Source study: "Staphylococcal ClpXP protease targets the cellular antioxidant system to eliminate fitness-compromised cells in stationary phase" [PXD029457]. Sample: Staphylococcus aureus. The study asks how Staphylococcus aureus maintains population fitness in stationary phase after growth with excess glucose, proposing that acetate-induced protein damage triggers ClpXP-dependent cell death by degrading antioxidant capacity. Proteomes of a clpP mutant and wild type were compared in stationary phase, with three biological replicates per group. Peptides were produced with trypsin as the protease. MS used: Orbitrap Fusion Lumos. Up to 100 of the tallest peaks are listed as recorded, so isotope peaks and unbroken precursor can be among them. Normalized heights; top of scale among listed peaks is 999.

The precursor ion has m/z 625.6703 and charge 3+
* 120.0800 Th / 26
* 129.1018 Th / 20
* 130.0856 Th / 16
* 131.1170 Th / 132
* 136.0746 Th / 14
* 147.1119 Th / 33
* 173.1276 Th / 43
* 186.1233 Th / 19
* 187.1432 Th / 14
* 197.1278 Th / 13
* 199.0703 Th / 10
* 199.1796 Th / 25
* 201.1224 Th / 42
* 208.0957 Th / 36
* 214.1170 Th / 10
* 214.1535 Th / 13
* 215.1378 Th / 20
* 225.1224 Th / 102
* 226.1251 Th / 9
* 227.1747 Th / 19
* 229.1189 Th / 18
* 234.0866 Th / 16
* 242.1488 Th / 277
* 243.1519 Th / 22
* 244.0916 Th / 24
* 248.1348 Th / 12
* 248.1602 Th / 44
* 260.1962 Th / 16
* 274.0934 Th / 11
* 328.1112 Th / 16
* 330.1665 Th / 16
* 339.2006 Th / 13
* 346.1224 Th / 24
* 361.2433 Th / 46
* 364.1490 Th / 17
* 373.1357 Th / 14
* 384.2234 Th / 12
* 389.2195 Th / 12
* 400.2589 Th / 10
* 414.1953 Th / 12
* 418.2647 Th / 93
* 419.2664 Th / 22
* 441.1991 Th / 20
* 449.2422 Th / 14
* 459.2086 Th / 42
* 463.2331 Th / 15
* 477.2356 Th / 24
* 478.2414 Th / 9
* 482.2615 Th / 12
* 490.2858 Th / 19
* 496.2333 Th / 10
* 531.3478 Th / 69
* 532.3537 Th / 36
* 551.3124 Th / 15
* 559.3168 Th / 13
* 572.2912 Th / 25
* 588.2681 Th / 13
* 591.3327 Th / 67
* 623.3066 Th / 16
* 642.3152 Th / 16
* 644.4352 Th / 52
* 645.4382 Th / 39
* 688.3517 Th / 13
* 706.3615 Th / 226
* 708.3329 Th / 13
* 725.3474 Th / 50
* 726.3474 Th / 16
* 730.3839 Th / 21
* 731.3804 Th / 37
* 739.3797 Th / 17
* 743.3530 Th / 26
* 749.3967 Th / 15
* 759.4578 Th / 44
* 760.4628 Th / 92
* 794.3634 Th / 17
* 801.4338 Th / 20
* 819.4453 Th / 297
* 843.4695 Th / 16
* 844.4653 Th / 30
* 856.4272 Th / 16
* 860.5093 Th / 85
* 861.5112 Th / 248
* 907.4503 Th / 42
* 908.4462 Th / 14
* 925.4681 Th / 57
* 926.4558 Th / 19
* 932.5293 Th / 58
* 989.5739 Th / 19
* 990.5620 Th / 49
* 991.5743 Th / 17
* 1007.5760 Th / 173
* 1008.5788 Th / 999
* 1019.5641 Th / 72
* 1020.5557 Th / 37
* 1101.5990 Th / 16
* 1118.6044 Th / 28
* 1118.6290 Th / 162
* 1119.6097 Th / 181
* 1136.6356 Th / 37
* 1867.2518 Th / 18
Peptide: VGLNEETLSILDTEITK
How sure: confident
Could also be: none found
PTMs: none; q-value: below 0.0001; From protein: HPr kinase/phosphorylase (hprK, P60700); Position in protein: 242-258; Neutral mass: 1873.989 Da
Assigned peaks:
* 147.1119 = y1
* 248.1602 = y2
* 361.2433 = y3
* 490.2858 = y4
* 591.3327 = y5
* 706.3615 = y6
* 819.4453 = y7
* 932.5293 = y8
* 1019.5641 = y9
* 384.2234 = b4
* 642.3152 = b6
* 743.3530 = b7
* 130.0856 = y1-NH3
* 688.3517 = y6-H2O
* 801.4338 = y7-H2O
* 496.2333 = b5-NH3
* 725.3474 = b7-H2O
* 925.4681 = b9-H2O
* 129.1018 = a2
* 328.1112 = int. DTE-H2O
* 330.1665 = int. LDT
* 346.1224 = int. DTE
* 373.1357 = int. NEE
* 414.1953 = int. GLNE
* 459.2086 = int. LDTE
* 726.3474 = b7-H2O iso1
Looks chimeric with: LQFTDILGTIK [z=2] - b2 242.1488, y2 260.1962, b3 389.2195, y4 418.2647, y5 531.3478, y6 644.4352, y7 759.4578, y8 860.5093, y9 1007.5760